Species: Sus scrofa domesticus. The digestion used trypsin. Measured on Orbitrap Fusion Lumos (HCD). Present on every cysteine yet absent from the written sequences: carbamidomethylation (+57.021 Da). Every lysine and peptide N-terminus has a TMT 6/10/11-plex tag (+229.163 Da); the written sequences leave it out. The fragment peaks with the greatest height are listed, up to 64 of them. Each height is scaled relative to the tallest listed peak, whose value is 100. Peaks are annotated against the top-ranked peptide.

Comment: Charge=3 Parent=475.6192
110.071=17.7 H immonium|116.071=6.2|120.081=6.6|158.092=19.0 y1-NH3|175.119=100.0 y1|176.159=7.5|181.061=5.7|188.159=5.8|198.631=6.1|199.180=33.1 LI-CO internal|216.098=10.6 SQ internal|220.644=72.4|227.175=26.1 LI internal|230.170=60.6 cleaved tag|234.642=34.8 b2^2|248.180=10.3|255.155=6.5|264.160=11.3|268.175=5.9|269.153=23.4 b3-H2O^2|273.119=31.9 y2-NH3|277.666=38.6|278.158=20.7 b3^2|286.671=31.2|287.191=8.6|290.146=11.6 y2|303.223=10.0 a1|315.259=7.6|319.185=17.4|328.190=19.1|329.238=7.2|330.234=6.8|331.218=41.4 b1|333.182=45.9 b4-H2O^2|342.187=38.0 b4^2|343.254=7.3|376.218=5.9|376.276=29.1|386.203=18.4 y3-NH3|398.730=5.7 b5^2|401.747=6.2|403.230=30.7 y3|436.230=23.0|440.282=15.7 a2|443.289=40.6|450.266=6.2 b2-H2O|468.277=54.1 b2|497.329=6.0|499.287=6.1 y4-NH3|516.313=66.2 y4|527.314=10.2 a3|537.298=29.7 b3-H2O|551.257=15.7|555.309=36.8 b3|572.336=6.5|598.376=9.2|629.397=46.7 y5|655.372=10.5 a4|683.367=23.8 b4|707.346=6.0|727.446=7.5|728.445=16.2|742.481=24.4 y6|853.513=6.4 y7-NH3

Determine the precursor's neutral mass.
A neutral mass of 1423.836 Da follows from (m/z − 1.00728) × 3.

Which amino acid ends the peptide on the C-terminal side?
R = arginine.

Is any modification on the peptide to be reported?
Modifications to report: none.

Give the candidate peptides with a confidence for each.
THSQLIIIDR [near certain, 99%]

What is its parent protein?
Pre-mRNA processing factor 38B (A0A8D1A1Q0), residues 614 to 623; it is shared, with other genes numbering 25.

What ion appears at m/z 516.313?
Identity of m/z 516.313: y4 - the last 4 residues (IIDR), charge 1+.

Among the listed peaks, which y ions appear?
y1, y2, y3, y4, y5 and y6.